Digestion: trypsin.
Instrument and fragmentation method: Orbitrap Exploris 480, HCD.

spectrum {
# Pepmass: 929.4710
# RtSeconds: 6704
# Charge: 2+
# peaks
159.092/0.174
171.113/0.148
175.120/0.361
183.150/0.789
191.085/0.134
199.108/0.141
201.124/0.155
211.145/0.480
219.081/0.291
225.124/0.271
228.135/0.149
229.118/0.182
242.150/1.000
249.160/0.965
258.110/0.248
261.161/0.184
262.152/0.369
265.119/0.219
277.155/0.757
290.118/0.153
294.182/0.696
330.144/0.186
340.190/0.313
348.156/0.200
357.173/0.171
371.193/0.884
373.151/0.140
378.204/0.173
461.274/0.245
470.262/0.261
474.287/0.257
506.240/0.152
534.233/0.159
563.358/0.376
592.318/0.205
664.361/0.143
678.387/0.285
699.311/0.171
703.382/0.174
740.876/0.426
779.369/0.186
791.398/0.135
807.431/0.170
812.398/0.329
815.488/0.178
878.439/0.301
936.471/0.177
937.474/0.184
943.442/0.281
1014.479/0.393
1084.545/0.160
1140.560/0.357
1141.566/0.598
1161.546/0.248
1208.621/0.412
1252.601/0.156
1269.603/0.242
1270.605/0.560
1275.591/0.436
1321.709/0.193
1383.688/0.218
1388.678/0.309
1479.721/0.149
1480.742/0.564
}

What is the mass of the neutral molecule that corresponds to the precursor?
1856.927 Da. Working: subtract the proton mass 1.00728 from the m/z, then multiply by 2.

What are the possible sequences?
LQEVINFAMGYMSNIK
Reliability: near certain
Other candidates: none

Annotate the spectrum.
b2 = 242.150, b3 = 371.193, y11 = 1275.591, y9 = 1014.479, y7 = 812.398, y12 = 1388.678, y8 = 943.442, b2-NH3 = 225.124, b4 = 470.262, y10 = 1161.546, y4 = 461.274, y5 = 592.318

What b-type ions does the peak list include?
b2, b3 and b4.